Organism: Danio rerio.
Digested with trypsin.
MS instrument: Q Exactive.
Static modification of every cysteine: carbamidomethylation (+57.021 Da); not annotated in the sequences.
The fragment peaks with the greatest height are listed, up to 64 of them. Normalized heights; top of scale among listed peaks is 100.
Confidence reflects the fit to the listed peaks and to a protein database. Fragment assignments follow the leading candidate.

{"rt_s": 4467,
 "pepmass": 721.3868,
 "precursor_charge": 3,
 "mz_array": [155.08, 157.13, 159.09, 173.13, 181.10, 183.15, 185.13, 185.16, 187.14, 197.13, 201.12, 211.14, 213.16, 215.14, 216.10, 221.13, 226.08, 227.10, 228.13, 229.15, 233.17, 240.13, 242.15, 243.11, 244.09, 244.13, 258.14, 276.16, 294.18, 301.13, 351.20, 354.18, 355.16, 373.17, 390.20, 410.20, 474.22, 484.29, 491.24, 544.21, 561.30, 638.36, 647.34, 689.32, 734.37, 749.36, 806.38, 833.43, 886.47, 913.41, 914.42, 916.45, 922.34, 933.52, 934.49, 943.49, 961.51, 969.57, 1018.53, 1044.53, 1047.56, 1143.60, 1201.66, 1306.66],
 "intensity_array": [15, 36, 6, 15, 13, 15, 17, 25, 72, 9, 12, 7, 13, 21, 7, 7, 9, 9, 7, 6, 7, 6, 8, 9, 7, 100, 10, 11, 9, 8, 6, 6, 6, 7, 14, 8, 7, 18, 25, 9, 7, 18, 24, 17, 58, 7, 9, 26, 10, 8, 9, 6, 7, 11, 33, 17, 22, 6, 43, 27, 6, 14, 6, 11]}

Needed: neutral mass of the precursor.
Using (m/z − 1.00728) × 3, the mass is 2161.139 Da.

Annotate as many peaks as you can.
276.16 y2 +EK, 390.20 y3 +N, 491.24 y4 +T, 647.34 y6 +GV, 734.37 y7 +S, 833.43 y8 +V, 934.49 y9 +T, 1047.56 y10 +L, 213.16 b2 +VL, 484.29 b4 +DR, 638.36 b6 +PG, 961.51 b9 +PPE, 1018.53 b10 +G, 258.14 y2-H2O, 373.17 y3-NH3, 474.22 y4-NH3, 185.16 a2, 933.52 a9, 244.13 int. VSG

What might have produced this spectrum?
VLDRPGPPEGPLTVSGVTNEK [99%]

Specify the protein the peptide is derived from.
Titin isoform X1 (ttn.2, A0AC58GHF7), residues 22413 to 22433.

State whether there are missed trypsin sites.
Missed sites: 0.

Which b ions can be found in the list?
b2, b4, b6, b9 and b10.

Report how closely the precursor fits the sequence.
Theoretical m/z = 721.3866, thus error = +0.3 ppm.